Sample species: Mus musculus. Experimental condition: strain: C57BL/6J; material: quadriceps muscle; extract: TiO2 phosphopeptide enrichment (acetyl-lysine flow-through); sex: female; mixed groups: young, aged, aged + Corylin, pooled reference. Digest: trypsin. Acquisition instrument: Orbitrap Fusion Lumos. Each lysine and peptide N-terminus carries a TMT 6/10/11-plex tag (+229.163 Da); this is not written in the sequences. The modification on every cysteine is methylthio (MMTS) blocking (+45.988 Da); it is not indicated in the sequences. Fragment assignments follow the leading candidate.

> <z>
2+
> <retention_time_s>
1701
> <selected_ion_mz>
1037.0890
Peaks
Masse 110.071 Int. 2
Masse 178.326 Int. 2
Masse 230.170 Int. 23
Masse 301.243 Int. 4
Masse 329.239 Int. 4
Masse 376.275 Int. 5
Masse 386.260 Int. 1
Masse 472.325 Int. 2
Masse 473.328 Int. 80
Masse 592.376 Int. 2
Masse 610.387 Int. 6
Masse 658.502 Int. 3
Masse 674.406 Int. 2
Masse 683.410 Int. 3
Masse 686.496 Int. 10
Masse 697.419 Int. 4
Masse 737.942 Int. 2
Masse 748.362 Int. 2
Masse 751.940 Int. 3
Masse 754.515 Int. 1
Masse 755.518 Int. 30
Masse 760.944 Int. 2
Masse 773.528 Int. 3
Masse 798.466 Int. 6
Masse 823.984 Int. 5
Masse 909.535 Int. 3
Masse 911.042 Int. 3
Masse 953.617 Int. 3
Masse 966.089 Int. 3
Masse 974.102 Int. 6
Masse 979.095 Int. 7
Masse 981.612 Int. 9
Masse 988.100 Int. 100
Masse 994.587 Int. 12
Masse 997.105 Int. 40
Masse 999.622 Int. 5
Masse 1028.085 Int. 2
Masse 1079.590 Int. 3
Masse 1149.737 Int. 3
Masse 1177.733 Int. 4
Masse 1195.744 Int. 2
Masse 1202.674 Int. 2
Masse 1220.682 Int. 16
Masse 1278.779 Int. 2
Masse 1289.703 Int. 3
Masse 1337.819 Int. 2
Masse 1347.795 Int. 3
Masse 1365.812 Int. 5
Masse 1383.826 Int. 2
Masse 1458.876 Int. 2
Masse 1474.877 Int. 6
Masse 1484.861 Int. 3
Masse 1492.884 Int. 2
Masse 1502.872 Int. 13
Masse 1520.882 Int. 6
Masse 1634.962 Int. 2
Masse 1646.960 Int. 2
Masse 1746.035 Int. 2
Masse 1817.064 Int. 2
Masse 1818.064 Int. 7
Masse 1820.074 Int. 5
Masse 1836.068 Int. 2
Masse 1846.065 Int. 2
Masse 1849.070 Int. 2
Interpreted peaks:
immonium H 110.071
tag ion 230.170
a1+ 301.243
b1+ 329.239
y1+ 376.275
y2+ 473.328
y3-H2O+ 592.376
y3+ 610.387
a2+ 658.502
b9-H3PO4++ 683.410
b2+ 686.496
y4+ 697.419
b10-H3PO4++ 751.940
b3-H3PO4+ 755.518
y5+ 798.466
y11-H3PO4++ 823.984
b5-H3PO4+ 981.612
prec-H3PO4++ 988.100
y7+ 994.587
prec-H2O++ 1028.085
b5+ 1079.590
b7-H3PO4+ 1177.733
y9-H2O+ 1202.674
y9+ 1220.682
b8-H3PO4+ 1278.779
y10-H3PO4+ 1289.703
b9-H3PO4+ 1365.812
b10-H3PO4+ 1502.872
y11-H3PO4+ 1646.960
Possible sequences:
1. VKS[+79.9663]PEPVTSHPK (high, 99%)
Modified residues: phosphorylation on S3; Chemical formula: C82[13C]12H157N19[15N]3O27P; Calculated monoisotopic mass: 2072.1640 Da; Mass error: -0.3 ppm; Explained intensity: 72%; Bonds covered: 9 of 11; Protein's organism: Mus musculus; Neutral mass: 2072.163 Da; Residues whose order the peaks leave open: P4-E5, P6-V7